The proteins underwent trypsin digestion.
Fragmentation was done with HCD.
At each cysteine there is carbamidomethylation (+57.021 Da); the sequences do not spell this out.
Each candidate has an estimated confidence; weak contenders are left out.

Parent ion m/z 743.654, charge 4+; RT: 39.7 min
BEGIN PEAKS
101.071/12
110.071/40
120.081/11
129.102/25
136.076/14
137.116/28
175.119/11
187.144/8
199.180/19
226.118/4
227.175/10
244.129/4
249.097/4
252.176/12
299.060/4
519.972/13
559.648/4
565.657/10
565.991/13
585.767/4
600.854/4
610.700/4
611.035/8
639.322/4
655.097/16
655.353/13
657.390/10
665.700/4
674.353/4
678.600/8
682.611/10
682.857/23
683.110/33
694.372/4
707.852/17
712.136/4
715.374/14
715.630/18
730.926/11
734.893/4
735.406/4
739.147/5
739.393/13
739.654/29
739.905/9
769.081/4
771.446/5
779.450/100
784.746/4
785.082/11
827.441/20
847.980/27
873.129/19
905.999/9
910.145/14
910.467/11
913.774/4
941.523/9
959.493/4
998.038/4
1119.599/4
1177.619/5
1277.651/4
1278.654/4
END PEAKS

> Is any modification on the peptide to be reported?
No modifications to list.

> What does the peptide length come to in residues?
The peptide has 24 residues.

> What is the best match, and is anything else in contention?
1. ILQHKDELNADHPFIYIIRHNKTR 99%

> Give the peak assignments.
779.450	y12 2+
110.071	H immonium
847.980	y13 2+
827.441	y20 3+
873.129	y21 3+
199.180	a2
707.852	b12 2+
655.097	y21 4+
136.076	Y immonium
519.972	y12 3+
565.991	y13 3+ isotope
655.353	y5
739.393	precursor-NH3 4+
101.071	Q immonium
730.926	y11 2+
175.119	y1
120.081	F immonium
565.657	y13 3+
227.175	b2
657.390	y10 2+
739.147	precursor-H2O 4+
639.322	b11 2+
1278.654	b11 isotope
959.493	b16-NH3 2+
1277.651	b11
735.406	b6
998.038	y16 2+
244.129	int KD
784.746	y19 3+
665.700	y16 3+
600.854	y9 2+